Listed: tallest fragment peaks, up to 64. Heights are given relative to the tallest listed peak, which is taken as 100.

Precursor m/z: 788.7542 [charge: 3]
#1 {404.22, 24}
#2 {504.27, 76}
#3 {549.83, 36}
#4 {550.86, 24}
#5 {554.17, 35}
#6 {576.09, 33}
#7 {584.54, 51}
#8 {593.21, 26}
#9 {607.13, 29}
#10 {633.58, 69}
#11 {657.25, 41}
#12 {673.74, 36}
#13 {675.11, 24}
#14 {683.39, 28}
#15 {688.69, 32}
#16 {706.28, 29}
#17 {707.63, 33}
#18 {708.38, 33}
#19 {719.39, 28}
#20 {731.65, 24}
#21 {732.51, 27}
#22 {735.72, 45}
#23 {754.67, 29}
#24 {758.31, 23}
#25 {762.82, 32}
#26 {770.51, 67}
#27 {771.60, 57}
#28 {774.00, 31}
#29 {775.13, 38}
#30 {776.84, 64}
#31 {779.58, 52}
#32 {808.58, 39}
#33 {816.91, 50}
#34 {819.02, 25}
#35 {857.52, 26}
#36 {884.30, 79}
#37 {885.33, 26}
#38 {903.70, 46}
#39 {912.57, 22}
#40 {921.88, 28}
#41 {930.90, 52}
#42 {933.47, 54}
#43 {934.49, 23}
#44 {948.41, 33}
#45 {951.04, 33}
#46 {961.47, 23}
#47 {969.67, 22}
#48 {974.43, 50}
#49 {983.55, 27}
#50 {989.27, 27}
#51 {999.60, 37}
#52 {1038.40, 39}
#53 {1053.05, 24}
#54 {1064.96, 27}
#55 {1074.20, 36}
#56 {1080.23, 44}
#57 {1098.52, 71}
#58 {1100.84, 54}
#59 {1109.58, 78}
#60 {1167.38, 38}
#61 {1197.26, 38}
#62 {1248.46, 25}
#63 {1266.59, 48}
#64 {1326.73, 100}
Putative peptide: KIESILDSIVVSM(+15.99)NSVESQAAK
P(correct): 0.99
Molecular formula: C100H174N26O37S
Intensity explained: 36%
Bond coverage: 10 of 21
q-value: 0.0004
Interpreted peaks: 504.27 y5, 549.83 b10++, 584.54 y11++, 683.39 y13++, 732.51 y7, 816.91 b15++, 857.52 b16-H2O++, 921.88 b17-H2O++, 930.90 b17++, 933.47 y9, 934.49 y9 iso1, 974.43 b18++, 999.60 b9, 1038.40 b19++, 1053.05 y20-H2O++, 1064.96 b20-H2O++, 1074.20 b20++, 1098.52 b10, 1109.58 b21++, 1167.38 y11, 1266.59 y12

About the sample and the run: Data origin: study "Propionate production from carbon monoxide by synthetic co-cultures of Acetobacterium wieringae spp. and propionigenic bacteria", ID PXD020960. Organisms in this study: Acetobacterium wieringae and Anaerotignum neopropionicum DSM 3847. Cell pellets lysed in SDS buffer with sonication; 60 µg protein run shortly on SDS-PAGE, lane cut into four slices, reduced, alkylated, in-gel trypsin digested, C18 cleanup; nanoLC C18 reversed phase, LTQ-Orbitrap XL positive mode, data-dependent CID MS/MS, label-free quantitation. The digesting enzyme was trypsin. How were the ions fragmented? By CID. Low-resolution MS/MS; allow 0.5 m/z on fragment masses.